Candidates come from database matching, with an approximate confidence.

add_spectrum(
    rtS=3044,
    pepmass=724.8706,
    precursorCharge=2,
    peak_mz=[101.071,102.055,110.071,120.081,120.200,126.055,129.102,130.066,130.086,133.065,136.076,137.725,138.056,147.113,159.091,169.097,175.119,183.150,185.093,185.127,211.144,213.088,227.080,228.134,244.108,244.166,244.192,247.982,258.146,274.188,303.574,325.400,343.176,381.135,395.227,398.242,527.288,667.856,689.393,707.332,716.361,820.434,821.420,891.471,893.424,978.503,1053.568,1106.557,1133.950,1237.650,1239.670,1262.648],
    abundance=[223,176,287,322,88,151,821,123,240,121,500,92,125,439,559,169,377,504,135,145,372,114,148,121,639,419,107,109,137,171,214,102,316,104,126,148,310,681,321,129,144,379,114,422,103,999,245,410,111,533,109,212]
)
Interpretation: WGVQSAMNTSIVR, confident
Error: +1.7 ppm | Matched intensity: 37% | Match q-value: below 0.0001 | Protein: DnaJ homolog subfamily C member 11 (DNAJC11, Q2NL21) | Species: Bos taurus | Order not fixed by the main ion series: N8-I11
Fragment assignments: 101.071 -> immonium Q, 159.091 -> immonium W, 175.119 -> y(1), 244.108 -> b(2), 274.188 -> y(2), 343.176 -> b(3), 689.393 -> y(6), 716.361 -> precursor-NH3^2, 820.434 -> y(7), 891.471 -> y(8), 978.503 -> y(9), 1106.557 -> y(10), 1262.648 -> y(12)

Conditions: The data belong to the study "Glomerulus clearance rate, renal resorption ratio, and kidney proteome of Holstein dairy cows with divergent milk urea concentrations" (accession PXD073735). Organism(s): Bos taurus. Experimental condition: strain: German Holstein; material: kidney cortex and medulla; medium: total mixed ration, 15% crude protein. Digestion: trypsin. Acquisition instrument: Q Exactive HF.